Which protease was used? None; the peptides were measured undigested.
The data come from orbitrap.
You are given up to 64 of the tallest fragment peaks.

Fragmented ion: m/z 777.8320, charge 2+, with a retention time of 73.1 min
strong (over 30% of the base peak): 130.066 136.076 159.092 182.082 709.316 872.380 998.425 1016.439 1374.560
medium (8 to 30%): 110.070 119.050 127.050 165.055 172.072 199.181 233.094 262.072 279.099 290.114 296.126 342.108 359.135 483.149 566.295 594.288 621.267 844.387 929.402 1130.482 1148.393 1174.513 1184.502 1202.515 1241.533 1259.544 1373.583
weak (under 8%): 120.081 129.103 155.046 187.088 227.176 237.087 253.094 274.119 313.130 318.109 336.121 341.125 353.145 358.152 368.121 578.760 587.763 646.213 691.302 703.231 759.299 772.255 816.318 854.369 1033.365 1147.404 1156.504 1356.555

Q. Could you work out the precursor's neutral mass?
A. M = (m/z − 1.00728) × 2 = 1553.649 Da.

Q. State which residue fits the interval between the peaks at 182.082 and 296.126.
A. It works out to 114.044, which fits asparagine (N) (residue mass 114.043).

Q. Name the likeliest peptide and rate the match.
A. LLDDHDYGSWGNY
Assignment confidence: very strong, 99%

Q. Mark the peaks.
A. {"110.070": "imm(H)", "136.076": "imm(Y)", "159.092": "imm(W)", "172.072": "GN internal", "182.082": "y1", "199.181": "a2", "227.176": "b2", "253.094": "DH internal", "274.119": "SW internal", "279.099": "y2-17", "296.126": "y2", "336.121": "y3-17", "353.145": "y3", "358.152": "WGN internal", "368.121": "DDH internal", "483.149": "DDHD internal", "566.295": "a5", "594.288": "b5", "621.267": "b11-18^2+", "691.302": "b6-18", "709.316": "b6", "844.387": "a7", "854.369": "b7-18", "872.380": "b7", "929.402": "b8", "998.425": "b9-18", "1016.439": "b9", "1174.513": "a10", "1184.502": "b10-18", "1202.515": "b10", "1241.533": "b11-18", "1259.544": "b11", "1356.555": "b12-17", "1373.583": "b12"}

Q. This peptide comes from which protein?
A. Prostate androgen-regulated mucin-like protein 1 (PARM1, Q6UWI2), residues 290 to 302.

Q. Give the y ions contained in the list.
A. y1, y2 and y3.

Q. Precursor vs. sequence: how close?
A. The error is +4.6 ppm relative to the theoretical m/z of 777.8284.